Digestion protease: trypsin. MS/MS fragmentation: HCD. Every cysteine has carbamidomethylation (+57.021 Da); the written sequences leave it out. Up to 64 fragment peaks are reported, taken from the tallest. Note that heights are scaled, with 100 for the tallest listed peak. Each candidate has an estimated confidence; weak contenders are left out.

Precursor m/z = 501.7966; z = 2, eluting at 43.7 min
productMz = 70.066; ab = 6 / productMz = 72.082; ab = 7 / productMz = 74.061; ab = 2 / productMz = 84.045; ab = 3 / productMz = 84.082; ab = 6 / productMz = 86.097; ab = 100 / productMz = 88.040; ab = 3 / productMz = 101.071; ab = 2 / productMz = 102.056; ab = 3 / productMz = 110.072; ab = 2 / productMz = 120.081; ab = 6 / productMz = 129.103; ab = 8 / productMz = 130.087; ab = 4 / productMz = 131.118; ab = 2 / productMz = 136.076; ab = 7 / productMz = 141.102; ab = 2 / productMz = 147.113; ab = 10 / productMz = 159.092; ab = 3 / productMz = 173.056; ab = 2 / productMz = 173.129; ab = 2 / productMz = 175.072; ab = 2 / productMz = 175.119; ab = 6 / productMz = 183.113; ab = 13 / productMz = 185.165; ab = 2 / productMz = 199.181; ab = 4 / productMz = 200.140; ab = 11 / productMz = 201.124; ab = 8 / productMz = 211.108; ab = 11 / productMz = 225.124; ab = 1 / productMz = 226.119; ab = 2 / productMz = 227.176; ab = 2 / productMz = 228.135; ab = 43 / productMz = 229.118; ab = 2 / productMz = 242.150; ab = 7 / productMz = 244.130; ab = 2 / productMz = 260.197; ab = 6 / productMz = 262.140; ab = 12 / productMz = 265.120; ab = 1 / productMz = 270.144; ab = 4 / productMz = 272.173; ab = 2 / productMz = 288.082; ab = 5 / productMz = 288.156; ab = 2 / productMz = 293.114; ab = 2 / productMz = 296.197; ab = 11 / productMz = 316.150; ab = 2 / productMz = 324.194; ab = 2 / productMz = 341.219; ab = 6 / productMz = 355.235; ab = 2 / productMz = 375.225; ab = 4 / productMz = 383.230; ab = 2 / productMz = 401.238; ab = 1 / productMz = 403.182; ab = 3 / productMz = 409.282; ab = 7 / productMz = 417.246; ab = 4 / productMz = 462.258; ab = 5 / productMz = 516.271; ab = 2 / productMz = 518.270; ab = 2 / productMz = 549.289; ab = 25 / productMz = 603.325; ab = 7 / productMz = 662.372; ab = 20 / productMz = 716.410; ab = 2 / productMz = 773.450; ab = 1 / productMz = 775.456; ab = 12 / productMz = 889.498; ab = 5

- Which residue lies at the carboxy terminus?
  K, that is, lysine.

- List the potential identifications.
  1. LNIISSLDK (very strong, 99%)

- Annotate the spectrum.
  86.097 is immonium L/I, 228.135 is b2+, 549.289 is y5+, 662.372 is y6+, 183.113 is int IS-H2O, 775.456 is y7+, 262.140 is y2+, 200.140 is a2+, 211.108 is b2-NH3+, 147.113 is y1+, 129.103 is y1-H2O+, 201.124 is int IS, 341.219 is b3+, 84.082 is immonium K-NH3, 889.498 is y8+, 462.258 is y4+, 375.225 is y3+, 270.144 is int ISS-H2O, 130.087 is y1-NH3+, 199.181 is int II-CO, 88.040 is immonium D, 403.182 is int SSLD, 244.130 is y2-H2O+, 229.118 is int LD, 288.156 is int ISS, 173.129 is int IS-CO, 227.176 is int II, 324.194 is b3-NH3+, 316.150 is int SLD, 175.072 is int SS, 401.238 is int IISS

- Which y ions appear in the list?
  y1, y2, y3, y4, y5, y6, y7 and y8.